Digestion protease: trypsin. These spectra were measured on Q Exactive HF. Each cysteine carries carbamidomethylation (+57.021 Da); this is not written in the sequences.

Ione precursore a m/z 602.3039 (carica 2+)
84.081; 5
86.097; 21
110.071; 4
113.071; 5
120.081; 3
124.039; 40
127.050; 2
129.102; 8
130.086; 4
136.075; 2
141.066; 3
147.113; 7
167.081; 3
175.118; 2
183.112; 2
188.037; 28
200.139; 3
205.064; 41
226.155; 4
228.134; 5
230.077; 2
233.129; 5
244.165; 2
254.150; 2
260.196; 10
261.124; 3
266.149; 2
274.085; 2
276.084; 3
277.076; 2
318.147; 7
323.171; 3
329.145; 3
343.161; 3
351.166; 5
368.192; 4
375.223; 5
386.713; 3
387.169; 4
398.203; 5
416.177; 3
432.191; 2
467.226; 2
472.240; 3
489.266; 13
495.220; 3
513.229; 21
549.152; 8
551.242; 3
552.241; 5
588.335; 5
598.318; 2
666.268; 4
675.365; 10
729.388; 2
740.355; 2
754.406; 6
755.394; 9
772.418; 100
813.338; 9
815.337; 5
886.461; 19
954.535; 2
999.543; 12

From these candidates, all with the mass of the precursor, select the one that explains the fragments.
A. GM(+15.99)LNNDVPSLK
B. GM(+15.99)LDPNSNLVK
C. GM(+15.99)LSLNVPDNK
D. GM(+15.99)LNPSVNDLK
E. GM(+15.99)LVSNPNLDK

Answer: D

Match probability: 0.99
Peak labels: 84.081 imm K-NH3; 86.097 imm L/I; 129.102 y1-H2O; 130.086 y1-NH3; 141.066 b2-CH4SO; 147.113 y1; 200.139 int LN-CO; 205.064 b2; 228.134 int LN; 230.077 int ND; 254.150 b3-CH4SO; 260.196 y2; 261.124 int M(+15.99)L; 318.147 b3; 329.145 int VND; 343.161 int NDL; 368.192 b4-CH4SO; 375.223 y3; 386.713 y7++; 398.203 int NPSV; 416.177 int SVND; 432.191 b4; 472.240 y4-NH3; 489.266 y4; 513.229 int PSVND; 588.335 y5; 675.365 y6; 754.406 y7-H2O; 755.394 y7-NH3; 772.418 y7; 886.461 y8; 999.543 y9